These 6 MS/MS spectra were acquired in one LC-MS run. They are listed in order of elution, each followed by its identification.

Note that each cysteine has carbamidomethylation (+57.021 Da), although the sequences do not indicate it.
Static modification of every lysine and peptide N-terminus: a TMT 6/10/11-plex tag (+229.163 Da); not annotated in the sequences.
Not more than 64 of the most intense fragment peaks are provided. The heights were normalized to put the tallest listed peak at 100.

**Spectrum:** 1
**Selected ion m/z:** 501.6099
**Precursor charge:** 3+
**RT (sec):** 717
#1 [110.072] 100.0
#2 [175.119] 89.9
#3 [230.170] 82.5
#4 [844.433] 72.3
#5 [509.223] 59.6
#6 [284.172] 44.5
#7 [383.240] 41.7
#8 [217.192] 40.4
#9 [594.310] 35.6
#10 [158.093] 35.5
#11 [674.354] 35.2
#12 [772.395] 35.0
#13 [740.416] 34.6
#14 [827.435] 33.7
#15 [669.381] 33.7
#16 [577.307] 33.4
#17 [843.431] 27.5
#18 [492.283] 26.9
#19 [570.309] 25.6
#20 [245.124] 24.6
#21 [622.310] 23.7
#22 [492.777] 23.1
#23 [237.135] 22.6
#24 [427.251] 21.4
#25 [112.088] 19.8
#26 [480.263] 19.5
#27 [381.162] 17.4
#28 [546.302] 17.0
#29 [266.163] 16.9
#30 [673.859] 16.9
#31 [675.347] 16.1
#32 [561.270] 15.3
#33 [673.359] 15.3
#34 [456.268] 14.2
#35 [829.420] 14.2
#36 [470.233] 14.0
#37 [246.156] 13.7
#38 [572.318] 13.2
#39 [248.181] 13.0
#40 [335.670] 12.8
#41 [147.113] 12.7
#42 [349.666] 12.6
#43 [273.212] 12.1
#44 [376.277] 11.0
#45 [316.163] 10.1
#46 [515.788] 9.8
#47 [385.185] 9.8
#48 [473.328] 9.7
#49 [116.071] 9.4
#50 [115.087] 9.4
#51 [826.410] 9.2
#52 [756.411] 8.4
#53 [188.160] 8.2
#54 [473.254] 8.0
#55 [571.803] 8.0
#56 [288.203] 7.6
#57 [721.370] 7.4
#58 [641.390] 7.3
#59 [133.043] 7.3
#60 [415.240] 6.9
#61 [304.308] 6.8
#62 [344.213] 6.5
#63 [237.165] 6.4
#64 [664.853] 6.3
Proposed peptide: GGEVTRPSEVSR
Estimated probability: 0.99
Other possibilities: none in contention
Calculated mass: 1501.8052 Da; Matched intensity: 24%; Cleavages seen: 6 of 11; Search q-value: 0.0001; Species: Rattus norvegicus
Assigned peaks: 175.119 y1 | 674.354 y6 | 515.788 y9++ | 344.213 b2 | 473.254 b3 | 572.318 b4 | 415.240 b6++ | 571.803 b9++ | 664.853 b11++ | 158.093 y1-NH3 | 245.124 y2-NH3 | 112.088 immonium R-NH3 | 230.170 cleaved tag

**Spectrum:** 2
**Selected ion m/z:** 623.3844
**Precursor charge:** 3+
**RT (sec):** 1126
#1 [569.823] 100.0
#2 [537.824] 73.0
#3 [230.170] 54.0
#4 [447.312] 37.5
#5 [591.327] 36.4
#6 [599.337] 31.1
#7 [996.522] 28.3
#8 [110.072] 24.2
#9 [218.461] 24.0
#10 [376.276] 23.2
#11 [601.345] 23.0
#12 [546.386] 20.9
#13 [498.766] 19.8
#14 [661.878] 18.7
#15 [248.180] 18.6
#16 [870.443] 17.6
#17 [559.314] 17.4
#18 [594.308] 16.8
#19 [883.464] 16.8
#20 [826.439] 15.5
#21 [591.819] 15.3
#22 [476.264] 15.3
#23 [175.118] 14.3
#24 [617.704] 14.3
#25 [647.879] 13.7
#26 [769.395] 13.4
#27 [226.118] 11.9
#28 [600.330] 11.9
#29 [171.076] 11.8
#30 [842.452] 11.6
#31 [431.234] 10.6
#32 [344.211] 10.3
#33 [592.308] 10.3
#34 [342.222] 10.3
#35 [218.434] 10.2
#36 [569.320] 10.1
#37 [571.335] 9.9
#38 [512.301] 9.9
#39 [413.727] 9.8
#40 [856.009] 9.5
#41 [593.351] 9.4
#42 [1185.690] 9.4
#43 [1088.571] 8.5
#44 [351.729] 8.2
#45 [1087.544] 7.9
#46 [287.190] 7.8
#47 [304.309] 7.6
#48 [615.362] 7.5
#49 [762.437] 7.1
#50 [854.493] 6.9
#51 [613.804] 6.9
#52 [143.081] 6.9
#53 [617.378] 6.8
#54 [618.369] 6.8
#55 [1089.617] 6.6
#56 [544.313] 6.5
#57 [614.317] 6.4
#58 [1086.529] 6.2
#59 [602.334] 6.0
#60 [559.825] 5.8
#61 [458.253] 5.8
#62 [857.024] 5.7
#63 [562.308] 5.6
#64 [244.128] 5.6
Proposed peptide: KDAAAVGNHVAK
Estimated probability: 0.99
Other possibilities: none in contention
Calculated mass: 1867.1248 Da; Matched intensity: 24%; Cleavages seen: 6 of 11; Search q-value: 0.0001
Assigned peaks: 376.276 y1 | 447.312 y2 | 546.386 y3 | 342.222 y4++ | 854.493 y6 | 351.729 b2++ | 1185.690 b8 | 593.351 b8++ | 661.878 b9++ | 617.378 prec-H2O+++ | 617.704 prec-NH3+++ | 110.072 immonium H | 230.170 cleaved tag

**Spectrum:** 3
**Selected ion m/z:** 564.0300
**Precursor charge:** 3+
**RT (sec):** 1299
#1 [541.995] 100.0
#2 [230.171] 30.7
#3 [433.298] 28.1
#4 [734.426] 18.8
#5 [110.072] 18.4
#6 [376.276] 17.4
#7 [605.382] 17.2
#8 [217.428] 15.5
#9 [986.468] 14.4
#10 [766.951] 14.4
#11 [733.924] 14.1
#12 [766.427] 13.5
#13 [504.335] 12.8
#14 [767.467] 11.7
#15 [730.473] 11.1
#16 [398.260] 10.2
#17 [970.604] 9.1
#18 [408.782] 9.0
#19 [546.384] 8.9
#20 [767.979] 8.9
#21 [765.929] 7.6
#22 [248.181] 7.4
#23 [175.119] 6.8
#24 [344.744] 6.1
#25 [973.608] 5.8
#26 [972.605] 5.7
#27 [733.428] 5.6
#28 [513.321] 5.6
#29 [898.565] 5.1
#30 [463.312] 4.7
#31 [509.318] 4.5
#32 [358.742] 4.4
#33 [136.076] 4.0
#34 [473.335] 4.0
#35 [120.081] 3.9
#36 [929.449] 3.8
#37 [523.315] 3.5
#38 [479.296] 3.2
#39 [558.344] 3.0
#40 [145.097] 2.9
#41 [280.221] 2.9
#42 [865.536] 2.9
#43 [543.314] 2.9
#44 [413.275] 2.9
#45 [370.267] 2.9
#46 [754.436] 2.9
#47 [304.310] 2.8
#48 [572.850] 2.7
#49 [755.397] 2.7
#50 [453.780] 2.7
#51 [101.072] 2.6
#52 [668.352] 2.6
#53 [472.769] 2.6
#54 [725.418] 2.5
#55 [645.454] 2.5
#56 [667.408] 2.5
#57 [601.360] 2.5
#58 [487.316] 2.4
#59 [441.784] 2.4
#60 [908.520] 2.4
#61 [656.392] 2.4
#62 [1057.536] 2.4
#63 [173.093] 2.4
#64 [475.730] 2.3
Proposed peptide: KHTGYVGLK
Estimated probability: 0.90
Other possibilities: none in contention
Calculated mass: 1689.0546 Da; Matched intensity: 18%; Cleavages seen: 6 of 8; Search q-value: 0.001; Species: Rattus norvegicus
Assigned peaks: 376.276 y1 | 546.384 y3 | 645.454 y4 | 865.536 y6 | 413.275 b3++ | 441.784 b4++ | 523.315 b5++ | 572.850 b6++ | 601.360 b7++ | 110.072 immonium H | 136.076 immonium Y | 230.171 cleaved tag
Probable second peptide in the scan: YSTSSSSGVTAGK (3+, m/z 563.97): 433.298 y2 | 504.335 y3 | 605.382 y4 | 668.352 b4 | 929.449 b7 | 986.468 b8

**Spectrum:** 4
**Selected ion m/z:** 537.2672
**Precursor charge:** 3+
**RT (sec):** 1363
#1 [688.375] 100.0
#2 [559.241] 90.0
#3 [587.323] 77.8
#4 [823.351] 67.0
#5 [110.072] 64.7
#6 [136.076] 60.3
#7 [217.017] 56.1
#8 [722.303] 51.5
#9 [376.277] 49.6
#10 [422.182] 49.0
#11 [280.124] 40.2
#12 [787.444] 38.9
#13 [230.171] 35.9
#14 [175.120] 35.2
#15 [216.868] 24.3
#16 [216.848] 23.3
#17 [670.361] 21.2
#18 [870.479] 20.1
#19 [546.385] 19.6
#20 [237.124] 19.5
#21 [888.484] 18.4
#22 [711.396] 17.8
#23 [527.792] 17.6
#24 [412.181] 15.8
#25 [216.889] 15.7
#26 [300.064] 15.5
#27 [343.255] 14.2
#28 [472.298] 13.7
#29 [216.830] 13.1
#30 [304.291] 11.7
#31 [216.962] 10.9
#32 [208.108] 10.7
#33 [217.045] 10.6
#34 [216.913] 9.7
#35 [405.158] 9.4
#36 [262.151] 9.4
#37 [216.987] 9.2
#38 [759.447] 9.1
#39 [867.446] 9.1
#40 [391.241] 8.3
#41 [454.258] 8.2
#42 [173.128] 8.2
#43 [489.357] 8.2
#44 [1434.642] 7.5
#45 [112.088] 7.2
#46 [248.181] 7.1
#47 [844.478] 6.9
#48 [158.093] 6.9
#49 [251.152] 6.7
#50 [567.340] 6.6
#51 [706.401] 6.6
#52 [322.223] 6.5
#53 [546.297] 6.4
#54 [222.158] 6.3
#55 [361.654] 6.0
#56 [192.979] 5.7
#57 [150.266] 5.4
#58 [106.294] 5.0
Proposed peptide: LEDTVTYHCSR
Estimated probability: 0.99
Other possibilities: none in contention
Calculated mass: 1608.7769 Da; Matched intensity: 66%; Cleavages seen: 10 of 10; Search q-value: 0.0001
Assigned peaks: 175.120 y1 | 262.151 y2 | 422.182 y3 | 559.241 y4 | 280.124 y4++ | 722.303 y5 | 361.654 y5++ | 823.351 y6 | 412.181 y6++ | 343.255 b1 | 472.298 b2 | 587.323 b3 | 688.375 b4 | 787.444 b5 | 888.484 b6 | 158.093 y1-NH3 | 405.158 y3-NH3 | 670.361 b4-H2O | 870.479 b6-H2O | 759.447 a5 | 110.072 immonium H | 112.088 immonium R-NH3 | 136.076 immonium Y | 230.171 cleaved tag

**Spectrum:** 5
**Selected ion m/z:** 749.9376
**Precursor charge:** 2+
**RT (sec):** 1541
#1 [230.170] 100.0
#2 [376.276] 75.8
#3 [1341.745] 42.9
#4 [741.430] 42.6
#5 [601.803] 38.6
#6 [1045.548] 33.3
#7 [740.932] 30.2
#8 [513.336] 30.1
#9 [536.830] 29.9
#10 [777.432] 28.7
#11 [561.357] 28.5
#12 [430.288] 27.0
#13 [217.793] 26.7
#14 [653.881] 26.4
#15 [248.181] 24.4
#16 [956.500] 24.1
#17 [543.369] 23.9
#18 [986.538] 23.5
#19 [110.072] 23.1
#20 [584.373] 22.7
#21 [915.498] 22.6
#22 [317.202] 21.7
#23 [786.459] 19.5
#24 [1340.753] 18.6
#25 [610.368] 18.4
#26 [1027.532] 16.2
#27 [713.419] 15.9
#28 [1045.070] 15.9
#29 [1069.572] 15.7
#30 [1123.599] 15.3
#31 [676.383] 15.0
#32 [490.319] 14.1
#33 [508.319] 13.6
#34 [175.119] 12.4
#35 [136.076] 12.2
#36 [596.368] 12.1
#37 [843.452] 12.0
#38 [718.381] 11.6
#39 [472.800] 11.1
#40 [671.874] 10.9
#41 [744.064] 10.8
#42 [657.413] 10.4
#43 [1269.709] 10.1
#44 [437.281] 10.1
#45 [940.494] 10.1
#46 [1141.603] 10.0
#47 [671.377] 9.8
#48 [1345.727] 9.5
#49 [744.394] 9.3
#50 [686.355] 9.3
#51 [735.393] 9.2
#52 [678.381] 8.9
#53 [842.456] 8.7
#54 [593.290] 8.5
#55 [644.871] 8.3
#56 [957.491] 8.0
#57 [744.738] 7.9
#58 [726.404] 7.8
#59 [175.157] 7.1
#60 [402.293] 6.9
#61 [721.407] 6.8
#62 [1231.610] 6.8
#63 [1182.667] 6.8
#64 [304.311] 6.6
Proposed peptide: SLLNEEAHK
Estimated probability: 0.99
Other possibilities: none in contention
Calculated mass: 1497.8557 Da; Matched intensity: 45%; Cleavages seen: 8 of 8; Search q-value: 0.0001; Species: Rattus norvegicus
Assigned peaks: 376.276 y1 | 513.336 y2 | 584.373 y3 | 713.419 y4 | 842.456 y5 | 956.500 y6 | 1182.667 y8 | 317.202 b1 | 430.288 b2 | 543.369 b3 | 657.413 b4 | 786.459 b5 | 915.498 b6 | 986.538 b7 | 1123.599 b8 | 402.293 a2 | 740.932 prec-H2O++ | 741.430 prec-NH3++ | 110.072 immonium H | 230.170 cleaved tag

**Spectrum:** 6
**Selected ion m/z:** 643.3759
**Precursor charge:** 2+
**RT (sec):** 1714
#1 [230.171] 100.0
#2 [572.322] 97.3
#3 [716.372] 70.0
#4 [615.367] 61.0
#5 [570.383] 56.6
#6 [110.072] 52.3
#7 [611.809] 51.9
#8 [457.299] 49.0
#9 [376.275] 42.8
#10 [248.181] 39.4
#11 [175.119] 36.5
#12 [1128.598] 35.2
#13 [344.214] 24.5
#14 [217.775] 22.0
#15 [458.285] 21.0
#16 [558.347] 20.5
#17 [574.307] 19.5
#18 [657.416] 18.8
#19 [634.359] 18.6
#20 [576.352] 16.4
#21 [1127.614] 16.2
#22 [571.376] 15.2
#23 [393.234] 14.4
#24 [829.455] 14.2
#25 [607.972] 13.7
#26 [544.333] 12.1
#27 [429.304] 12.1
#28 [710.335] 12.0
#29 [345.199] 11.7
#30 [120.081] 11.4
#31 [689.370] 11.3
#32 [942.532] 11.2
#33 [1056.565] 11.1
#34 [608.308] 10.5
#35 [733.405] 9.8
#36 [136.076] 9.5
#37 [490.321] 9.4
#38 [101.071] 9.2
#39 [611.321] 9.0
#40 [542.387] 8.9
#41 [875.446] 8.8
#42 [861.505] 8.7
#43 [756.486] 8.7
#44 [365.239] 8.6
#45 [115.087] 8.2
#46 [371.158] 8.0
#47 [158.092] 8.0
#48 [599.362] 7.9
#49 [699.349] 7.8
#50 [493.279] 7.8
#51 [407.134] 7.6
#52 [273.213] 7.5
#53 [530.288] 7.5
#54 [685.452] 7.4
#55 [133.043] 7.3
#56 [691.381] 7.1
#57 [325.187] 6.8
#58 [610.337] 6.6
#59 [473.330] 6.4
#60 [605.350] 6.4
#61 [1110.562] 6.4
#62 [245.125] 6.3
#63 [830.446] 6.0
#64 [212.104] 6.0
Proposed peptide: NLIPAAAGSSR
Estimated probability: 0.90
Other possibilities: none in contention
Calculated mass: 1284.7353 Da; Matched intensity: 32%; Cleavages seen: 4 of 10; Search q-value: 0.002; Species: Rattus norvegicus
Assigned peaks: 175.119 y1 | 716.372 y8 | 829.455 y9 | 942.532 y10 | 344.214 b1 | 457.299 b2 | 570.383 b3 | 158.092 y1-NH3 | 245.125 y2-NH3 | 699.349 y8-NH3 | 429.304 a2 | 542.387 a3 | 230.171 cleaved tag

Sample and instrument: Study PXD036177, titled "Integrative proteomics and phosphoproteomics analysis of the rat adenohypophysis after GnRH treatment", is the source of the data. Sample species: Rattus norvegicus. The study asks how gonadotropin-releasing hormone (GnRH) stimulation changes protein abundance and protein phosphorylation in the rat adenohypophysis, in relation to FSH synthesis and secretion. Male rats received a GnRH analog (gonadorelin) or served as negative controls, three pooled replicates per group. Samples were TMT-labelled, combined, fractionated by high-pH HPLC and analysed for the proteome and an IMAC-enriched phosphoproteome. Experimental condition: material: adenohypophysis; multiplexed conditions: negative control and GnRH (gonadorelin) treated. Enzyme used for proteolysis: trypsin. Fragment spectra were generated by HCD and measured on Q Exactive HF.